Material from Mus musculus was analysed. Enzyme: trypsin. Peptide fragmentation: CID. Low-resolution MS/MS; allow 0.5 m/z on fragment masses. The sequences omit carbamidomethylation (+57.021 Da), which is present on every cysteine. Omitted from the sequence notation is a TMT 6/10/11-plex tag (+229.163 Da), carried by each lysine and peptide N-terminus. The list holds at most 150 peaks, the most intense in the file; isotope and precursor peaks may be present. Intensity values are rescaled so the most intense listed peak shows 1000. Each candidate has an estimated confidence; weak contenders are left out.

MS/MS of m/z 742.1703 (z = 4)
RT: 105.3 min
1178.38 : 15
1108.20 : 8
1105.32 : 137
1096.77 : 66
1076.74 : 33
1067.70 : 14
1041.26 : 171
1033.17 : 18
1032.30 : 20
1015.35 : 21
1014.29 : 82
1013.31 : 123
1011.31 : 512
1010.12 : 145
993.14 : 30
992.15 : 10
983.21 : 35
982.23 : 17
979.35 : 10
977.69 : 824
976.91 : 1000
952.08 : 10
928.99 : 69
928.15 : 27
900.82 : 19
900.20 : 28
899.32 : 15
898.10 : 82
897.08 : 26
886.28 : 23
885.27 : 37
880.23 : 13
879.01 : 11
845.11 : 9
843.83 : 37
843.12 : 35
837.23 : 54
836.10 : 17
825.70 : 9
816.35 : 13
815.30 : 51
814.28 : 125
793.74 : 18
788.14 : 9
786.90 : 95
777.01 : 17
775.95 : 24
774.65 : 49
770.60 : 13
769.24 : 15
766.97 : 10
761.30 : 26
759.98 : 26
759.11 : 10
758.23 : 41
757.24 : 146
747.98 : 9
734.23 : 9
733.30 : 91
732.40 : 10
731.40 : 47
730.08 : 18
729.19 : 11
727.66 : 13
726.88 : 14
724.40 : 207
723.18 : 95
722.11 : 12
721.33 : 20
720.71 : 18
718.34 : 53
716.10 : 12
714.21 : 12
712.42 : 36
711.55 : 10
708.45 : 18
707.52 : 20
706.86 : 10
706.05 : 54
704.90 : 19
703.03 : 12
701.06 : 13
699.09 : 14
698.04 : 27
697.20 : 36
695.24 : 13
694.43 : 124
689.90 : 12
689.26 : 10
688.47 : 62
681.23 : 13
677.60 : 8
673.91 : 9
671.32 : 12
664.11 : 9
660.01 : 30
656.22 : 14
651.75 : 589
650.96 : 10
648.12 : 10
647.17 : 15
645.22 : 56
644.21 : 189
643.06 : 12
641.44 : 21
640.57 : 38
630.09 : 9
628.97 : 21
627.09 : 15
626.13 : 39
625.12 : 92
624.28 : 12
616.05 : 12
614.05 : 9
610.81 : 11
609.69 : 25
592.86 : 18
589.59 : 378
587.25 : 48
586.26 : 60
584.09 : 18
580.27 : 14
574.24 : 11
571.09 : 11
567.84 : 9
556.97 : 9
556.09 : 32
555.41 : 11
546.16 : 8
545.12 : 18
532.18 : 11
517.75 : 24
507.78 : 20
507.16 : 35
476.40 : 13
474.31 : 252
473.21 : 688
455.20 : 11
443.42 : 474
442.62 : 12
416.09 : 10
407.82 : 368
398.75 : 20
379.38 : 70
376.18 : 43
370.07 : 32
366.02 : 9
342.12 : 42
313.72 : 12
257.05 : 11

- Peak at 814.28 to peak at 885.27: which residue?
  Taking the difference yields 70.99, in agreement with alanine (A), residue mass 71.04.

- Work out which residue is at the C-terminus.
  R, that is, arginine.

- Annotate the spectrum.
  786.90 = y14^2 | 976.91 = y18^2 | 651.75 = y18^3 | 1041.26 = y19^2 +Q | 694.43 = y19^3 | 1105.32 = y21^2 +GA | 644.21 = b4 | 757.24 = b5 +L | 814.28 = b6 +G | 885.27 = b7 +A | 1013.31 = b8 +Q | 898.10 = b16^2 | 407.82 = b6^2 or y7^2 | 758.23 = b5+i | 886.28 = b7+i | 1014.29 = b8+i

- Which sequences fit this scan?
  TLTVLGAQPGLLSAEDLELAVGHLYR (near certain, 99%)

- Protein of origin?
  MMS19 nucleotide excision repair protein homolog (Mms19, Q9D071), residues 467 to 492.